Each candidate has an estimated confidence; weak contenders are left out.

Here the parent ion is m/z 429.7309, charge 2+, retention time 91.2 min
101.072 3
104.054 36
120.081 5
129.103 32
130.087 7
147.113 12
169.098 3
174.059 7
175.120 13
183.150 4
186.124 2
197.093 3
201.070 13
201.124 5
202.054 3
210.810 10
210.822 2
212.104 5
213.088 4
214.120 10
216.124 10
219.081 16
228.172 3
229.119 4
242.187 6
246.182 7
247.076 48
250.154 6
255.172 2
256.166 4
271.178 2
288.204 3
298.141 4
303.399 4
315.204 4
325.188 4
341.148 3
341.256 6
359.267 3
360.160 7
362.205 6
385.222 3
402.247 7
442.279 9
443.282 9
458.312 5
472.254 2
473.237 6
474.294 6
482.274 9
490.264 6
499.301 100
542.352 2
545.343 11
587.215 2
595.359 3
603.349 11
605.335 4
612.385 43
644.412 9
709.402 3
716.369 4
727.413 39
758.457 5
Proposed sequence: MDLPNLR, 99%
Modified residues: none; Formula: C36H63N11O11S; Calculated mass: 857.4429 Da; Matched intensity: 57%; Protein: Large ribosomal subunit protein mL45 (mRpL45, Q9VCX3); Organism: Drosophila melanogaster; Precursor neutral mass: 857.447 Da
Labelled peaks:
101.072 3 "?"
104.054 36 "immonium M"
120.081 5 "?"
129.103 32 "?"
130.087 7 "?"
147.113 12 "?"
169.098 3 "?"
174.059 7 "?"
175.120 13 "y1"
183.150 4 "?"
186.124 2 "?"
197.093 3 "?"
201.070 13 "?"
201.124 5 "internal-DL-CO"
202.054 3 "?"
210.810 10 "?"
210.822 2 "?"
212.104 5 "internal-PN"
213.088 4 "?"
214.120 10 "?"
216.124 10 "?"
219.081 16 "a2"
228.172 3 "?"
229.119 4 "internal-DL"
242.187 6 "?"
246.182 7 "?"
247.076 48 "b2"
250.154 6 "y4^2"
255.172 2 "?"
256.166 4 "?"
271.178 2 "y2-NH3"
288.204 3 "y2"
298.141 4 "?"
303.399 4 "?"
315.204 4 "?"
325.188 4 "internal-LPN"
341.148 3 "?"
341.256 6 "?"
359.267 3 "?"
360.160 7 "b3"
362.205 6 "?"
385.222 3 "y3-NH3"
402.247 7 "y3"
442.279 9 "?"
443.282 9 "?"
458.312 5 "?"
472.254 2 "?"
473.237 6 "?"
474.294 6 "?"
482.274 9 "y4-NH3"
490.264 6 "?"
499.301 100 "y4"
542.352 2 "?"
545.343 11 "?"
587.215 2 "?"
595.359 3 "y5-NH3"
603.349 11 "?"
605.335 4 "?"
612.385 43 "y5"
644.412 9 "?"
709.402 3 "y6-H2O"
716.369 4 "?"
727.413 39 "y6"
758.457 5 "?"
Probably co-isolated: VNVSGLLR [z=2] - b2 214.120, y4 458.312, y5 545.343, y6 644.412, y7 758.457

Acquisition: This one is from Drosophila melanogaster. Proteolysis was carried out with trypsin. Acquired with HCD fragmentation.